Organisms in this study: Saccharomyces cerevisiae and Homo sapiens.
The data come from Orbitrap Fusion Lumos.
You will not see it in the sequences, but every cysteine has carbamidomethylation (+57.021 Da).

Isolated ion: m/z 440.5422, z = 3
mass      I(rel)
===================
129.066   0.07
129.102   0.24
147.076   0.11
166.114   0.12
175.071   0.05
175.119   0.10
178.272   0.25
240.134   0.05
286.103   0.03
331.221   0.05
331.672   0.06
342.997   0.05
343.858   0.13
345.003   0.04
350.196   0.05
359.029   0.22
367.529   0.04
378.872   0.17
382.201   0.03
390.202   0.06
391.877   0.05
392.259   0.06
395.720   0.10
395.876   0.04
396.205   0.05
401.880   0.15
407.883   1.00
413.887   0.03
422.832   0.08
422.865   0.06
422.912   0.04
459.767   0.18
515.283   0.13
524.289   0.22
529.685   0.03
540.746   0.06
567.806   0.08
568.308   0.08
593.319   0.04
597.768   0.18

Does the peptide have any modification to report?
Yes. On the peptide: phosphorylation on S6.

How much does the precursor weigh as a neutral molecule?
The neutral mass is 1318.605 Da, from (m/z − 1.00728) × 3.

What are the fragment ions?
175.119 (y1 +R), 331.221 (y2 +R), 166.114 (y2(2+)), 593.319 (y4 +FD), 175.071 (b2 +SS), 331.672 (y5-H3PO4(2+)), 395.720 (y6-H3PO4(2+)), 459.767 (y7-H3PO4(2+)), 524.289 (y8-H3PO4(2+)), 567.806 (y9-H3PO4(2+)), 286.103 (b3-H2O), 147.076 (a2), 407.883 (parent-H3PO4(3+)), 568.308 (y9-H3PO4(2+) M+1)

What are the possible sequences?
SSEKKS[+79.9663]FDRR
Confidence in the match: 0.99

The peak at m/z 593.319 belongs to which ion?
That's y4 at m/z 593.319, in other words the last 4 residues (FDRR), charge 1+.

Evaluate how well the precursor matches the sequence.
Referenced to the computed m/z of 440.5416, the error is +1.3 ppm.

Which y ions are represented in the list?
y1, y2 and y4.